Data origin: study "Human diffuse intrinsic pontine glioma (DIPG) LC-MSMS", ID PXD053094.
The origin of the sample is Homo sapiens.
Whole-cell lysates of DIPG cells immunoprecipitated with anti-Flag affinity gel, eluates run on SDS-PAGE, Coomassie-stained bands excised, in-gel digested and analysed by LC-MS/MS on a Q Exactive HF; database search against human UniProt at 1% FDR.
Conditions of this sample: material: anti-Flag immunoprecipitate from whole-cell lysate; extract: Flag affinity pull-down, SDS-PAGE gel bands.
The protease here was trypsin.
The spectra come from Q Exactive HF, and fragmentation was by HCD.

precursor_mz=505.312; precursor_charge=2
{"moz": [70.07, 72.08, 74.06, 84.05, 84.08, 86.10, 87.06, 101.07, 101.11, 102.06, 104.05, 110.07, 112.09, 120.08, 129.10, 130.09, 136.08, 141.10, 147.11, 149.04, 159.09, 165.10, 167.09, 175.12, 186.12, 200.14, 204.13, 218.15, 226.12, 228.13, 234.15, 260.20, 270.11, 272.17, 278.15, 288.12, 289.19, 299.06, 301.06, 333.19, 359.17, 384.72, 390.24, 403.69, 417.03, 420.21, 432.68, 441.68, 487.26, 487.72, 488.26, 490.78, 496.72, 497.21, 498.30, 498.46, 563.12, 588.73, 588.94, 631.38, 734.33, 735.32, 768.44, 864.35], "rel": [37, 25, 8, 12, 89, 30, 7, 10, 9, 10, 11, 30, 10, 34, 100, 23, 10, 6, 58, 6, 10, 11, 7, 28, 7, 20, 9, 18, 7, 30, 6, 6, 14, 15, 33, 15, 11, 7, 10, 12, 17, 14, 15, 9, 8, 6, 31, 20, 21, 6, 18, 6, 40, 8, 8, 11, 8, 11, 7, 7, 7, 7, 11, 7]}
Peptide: KLHSQGVLK
Match confidence: 95%
Chemical formula: C45H80N14O12; Explained intensity: 38%; Bond coverage: 4 of 8; Protein match: Gamma-tubulin complex component 3 (TUBGCP3, Q96CW5); Location: 80-88; Observed mass: 1008.609 Da; Order not shown by the fragments: K1-L2, S4-V7
Assignments: 72.08 (imm. V), 84.05 (imm. Q-17), 84.08 (imm. K-17), 86.10 (imm. L/I), 101.07 (imm. Q), 101.11 (a1), 110.07 (imm. H), 129.10 (y1-18), 130.09 (y1-17), 147.11 (y1), 260.20 (y2), 384.72 (y7^2), 631.38 (y6), 768.44 (y7)